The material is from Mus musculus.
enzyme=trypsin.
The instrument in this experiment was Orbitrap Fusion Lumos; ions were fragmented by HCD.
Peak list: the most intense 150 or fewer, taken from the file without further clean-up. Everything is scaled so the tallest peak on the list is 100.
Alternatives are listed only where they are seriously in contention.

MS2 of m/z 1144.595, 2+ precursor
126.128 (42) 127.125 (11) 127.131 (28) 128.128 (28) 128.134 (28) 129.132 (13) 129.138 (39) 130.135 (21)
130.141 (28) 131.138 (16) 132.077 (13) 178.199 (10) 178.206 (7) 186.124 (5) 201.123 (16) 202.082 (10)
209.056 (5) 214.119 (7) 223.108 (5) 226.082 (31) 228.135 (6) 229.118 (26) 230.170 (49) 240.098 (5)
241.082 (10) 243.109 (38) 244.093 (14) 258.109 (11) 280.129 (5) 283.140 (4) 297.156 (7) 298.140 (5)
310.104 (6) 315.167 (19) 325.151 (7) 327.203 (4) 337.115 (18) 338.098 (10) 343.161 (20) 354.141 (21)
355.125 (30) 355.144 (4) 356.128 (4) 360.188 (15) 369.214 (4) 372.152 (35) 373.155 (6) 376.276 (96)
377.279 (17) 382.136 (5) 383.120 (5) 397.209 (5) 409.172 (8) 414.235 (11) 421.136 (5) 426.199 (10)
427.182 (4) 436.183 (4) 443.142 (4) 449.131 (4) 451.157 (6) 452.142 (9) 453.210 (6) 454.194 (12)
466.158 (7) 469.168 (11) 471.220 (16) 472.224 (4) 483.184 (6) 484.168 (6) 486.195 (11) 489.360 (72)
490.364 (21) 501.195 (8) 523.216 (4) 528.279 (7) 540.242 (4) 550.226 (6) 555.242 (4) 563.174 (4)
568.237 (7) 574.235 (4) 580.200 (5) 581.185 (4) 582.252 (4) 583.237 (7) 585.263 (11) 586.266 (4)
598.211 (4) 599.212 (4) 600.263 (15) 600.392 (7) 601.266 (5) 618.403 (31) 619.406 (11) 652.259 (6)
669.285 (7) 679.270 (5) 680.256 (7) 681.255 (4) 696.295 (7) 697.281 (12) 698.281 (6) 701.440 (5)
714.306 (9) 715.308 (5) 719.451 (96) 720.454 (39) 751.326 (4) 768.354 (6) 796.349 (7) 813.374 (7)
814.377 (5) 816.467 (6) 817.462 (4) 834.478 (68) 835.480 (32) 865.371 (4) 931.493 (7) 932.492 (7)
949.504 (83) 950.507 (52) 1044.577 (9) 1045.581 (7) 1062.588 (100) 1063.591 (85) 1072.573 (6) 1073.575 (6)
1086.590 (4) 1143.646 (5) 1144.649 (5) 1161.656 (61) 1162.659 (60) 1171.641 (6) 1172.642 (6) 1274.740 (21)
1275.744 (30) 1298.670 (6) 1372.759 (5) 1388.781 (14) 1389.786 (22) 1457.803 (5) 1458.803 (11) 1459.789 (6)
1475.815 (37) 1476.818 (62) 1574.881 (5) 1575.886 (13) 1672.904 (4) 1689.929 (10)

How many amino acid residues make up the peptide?
18 residues long.

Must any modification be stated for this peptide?
Yes. What should be reported: a TMT 6/10/11-plex tag on K18.

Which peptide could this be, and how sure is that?
VENQENVSNLVIDDTELK[TMT6plex] [99%]

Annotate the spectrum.
126.128: tag reporter, 127.125: tag reporter, 127.131: tag reporter, 128.128: tag reporter, 128.134: tag reporter, 129.132: tag reporter, 129.138: tag reporter, 130.135: tag reporter, 130.141: tag reporter, 131.138: tag reporter, 186.124: internal-NV-CO, 201.123: a2, 202.082: internal-SN, 214.119: internal-NV, 226.082: internal-EN-H2O, 228.135: internal-NL, 229.118: b2, 230.170: cleaved tag, 240.098: internal-QE-H2O, 243.109: internal-NQ, 244.093: internal-EN, 258.109: internal-QE, 315.167: a3, 325.151: b3-H2O, 327.203: internal-NLV, 343.161: b3, 354.141: internal-ENQ-H2O, 355.144: internal-ENQ-H2O 13C, 372.152: internal-ENQ, 373.155: internal-ENQ 13C, 376.276: y1, 377.279: y1 13C, 414.235: internal-VSNL, 453.210: b4-H2O, 454.194: b4-NH3, 471.220: b4, 472.224: b4 13C, 486.195: internal-NQEN, 489.360: y2, 490.364: y2 13C, 501.195: internal-ENQE, 582.252: b5-H2O, 583.237: b5-NH3, 600.263: b5, 600.392: y3-H2O, 601.266: b5 13C, 618.403: y3, 619.406: y3 13C, 696.295: b6-H2O, 697.281: b6-NH3, 698.281: b6-NH3 13C, 701.440: y4-H2O, 714.306: b6, 715.308: b6 13C, 719.451: y4, 720.454: y4 13C, 796.349: b7-NH3, 813.374: b7, 814.377: b7 13C, 816.467: y5-H2O, 834.478: y5, 835.480: y5 13C, 931.493: y6-H2O, 932.492: y6-H2O 13C, 949.504: y6, 950.507: y6 13C, 1044.577: y7-H2O, 1045.581: y7-H2O 13C, 1062.588: y7, 1063.591: y7 13C, 1161.656: y8, 1162.659: y8 13C, 1274.740: y9, 1275.744: y9 13C, 1388.781: y10, 1389.786: y10 13C, 1457.803: y11-H2O, 1475.815: y11, 1476.818: y11 13C, 1574.881: y12

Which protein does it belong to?
Adenylyl cyclase-associated protein 1 (Cap1, P40124), residues 330 to 347.